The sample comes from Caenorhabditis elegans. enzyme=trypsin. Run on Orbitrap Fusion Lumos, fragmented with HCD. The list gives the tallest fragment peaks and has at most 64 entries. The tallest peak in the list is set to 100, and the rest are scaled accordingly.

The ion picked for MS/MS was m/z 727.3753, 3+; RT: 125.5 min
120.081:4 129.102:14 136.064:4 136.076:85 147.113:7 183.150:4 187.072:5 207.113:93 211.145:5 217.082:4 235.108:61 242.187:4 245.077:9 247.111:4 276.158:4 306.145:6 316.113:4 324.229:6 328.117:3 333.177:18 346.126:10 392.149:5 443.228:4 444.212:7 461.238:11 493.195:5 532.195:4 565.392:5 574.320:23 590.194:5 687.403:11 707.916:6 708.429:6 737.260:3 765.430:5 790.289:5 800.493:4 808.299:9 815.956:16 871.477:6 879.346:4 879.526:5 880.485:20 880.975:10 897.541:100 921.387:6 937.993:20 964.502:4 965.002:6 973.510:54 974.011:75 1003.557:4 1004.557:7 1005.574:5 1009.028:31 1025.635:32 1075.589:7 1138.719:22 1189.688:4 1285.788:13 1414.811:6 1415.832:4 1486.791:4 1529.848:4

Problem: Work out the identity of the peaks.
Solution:
mz,ion
120.08,immonium F
129.10,y1-H2O
136.08,immonium Y
147.11,y1
183.15,PI-CO internal
187.07,AD internal
207.11,a2
211.15,PI internal
217.08,TD internal
235.11,b2
242.19,LK internal
245.08,DE internal
276.16,y2
306.15,b3
316.11,ADE internal
324.23,PII internal
328.12,DET-H2O internal
333.18,y3
346.13,DET internal
443.23,y4-H2O
444.21,y4-NH3
461.24,y4
493.20,TDEF internal
574.32,y5
687.40,y6
707.92,y12²⁺
765.43,y13²⁺
800.49,y7
815.96,y14²⁺
871.48,y15-H2O²⁺
879.53,y8-H2O
880.49,y15²⁺
897.54,y8
937.99,y16²⁺
964.50,y17-H2O²⁺
965.00,y17-NH3²⁺
973.51,y17²⁺
974.01,y17²⁺+i
1009.03,y18²⁺
1025.64,y9
1138.72,y10
1285.79,y11
1529.85,y13

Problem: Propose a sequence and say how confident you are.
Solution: YAADETDEFLKPIILQGEK 0.99

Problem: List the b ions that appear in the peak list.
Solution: b2 and b3.

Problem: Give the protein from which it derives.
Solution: 2,3-bisphosphoglycerate-independent phosphoglycerate mutase (ipgm-1, G5EFZ1), residues 251 to 269.

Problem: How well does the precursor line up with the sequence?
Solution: Calculated m/z: 727.3756; error: -0.4 ppm.